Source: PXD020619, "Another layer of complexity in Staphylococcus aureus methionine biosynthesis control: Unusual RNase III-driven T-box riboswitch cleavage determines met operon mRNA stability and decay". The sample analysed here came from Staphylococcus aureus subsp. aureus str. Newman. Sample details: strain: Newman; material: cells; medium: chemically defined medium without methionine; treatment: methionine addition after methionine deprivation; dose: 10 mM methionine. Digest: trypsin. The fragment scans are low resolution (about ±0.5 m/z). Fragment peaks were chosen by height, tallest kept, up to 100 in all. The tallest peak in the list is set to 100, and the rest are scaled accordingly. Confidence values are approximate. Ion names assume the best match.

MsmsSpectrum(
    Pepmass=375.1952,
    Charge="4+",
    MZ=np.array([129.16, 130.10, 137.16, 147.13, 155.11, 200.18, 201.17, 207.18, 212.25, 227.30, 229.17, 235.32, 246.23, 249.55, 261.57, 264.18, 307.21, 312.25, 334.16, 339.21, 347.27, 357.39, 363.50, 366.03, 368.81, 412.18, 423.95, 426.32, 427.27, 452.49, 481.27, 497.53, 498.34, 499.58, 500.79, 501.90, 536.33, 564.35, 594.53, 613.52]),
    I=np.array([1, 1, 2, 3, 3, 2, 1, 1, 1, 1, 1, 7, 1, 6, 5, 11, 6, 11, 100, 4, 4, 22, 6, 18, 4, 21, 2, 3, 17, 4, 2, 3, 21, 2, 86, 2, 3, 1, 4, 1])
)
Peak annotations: 423.95 (y7++); 452.49 (y8++); 500.79 (y9++); 334.16 (y9+++); 412.18 (y11+++); 264.18 (b2); 498.34 (b4); 481.27 (b4-NH3); 427.27 (y3 or b3)
Potential peptides: {"R[+10.0083]PYAPGQHGPNQR[+10.0083]": "98%"}
Formula: C51[13C]12H96N16[15N]8O18 | Explained intensity: 67% | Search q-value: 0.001 | Source protein: Small ribosomal subunit protein uS4 (rpsD, A6QHQ3) | Protein positions: 29-41 | Taxon: Staphylococcus aureus | Precursor neutral mass: 1496.752 Da